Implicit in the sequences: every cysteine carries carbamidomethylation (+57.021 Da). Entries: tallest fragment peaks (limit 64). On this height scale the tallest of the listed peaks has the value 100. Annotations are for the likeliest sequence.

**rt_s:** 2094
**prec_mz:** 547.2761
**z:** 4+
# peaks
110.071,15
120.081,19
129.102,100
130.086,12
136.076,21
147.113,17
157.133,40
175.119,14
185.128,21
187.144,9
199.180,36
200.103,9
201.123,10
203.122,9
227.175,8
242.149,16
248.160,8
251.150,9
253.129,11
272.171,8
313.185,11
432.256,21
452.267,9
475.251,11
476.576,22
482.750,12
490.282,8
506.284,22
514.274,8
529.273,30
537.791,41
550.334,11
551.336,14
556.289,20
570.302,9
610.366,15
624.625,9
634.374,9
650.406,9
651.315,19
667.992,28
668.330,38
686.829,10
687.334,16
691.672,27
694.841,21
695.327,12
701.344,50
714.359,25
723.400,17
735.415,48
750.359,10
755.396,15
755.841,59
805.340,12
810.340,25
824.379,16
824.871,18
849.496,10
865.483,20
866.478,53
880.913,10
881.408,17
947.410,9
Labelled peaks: {"y1": 147.113, "y4": 475.251, "y6": 701.344, "y13++": 755.841, "y14++": 824.379, "y15++": 880.913, "y17+++": 667.992, "y18+++": 691.672, "b2": 185.128, "y1-H2O": 129.102, "y1-NH3": 130.086, "a2": 157.133, "int ALQ": 313.185, "immonium H": 110.071, "y17+++ isotope": 668.330, "y15++ isotope": 881.408}
Matches:
  LALQLHPDRNPDDPQ[+0.9840]AQEK, 0.85
Modified residues: deamidation on Q15
Elemental formula: C93H148N28O33
Theoretical neutral mass: 2185.0764 Da
Precursor error: -0.5 ppm
Share of listed intensity explained: 37%
Backbone bonds with an ion: 8 of 18
Source protein: DnaJ homolog subfamily B member 11 (DNAJB11, Q9UBS4)
Residues: 48-66
Taxon: Homo sapiens
Measured neutral mass: 2185.075 Da

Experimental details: Species of origin: Homo sapiens. The protein sample was treated with trypsin for digestion. Spectra were acquired by HCD fragmentation.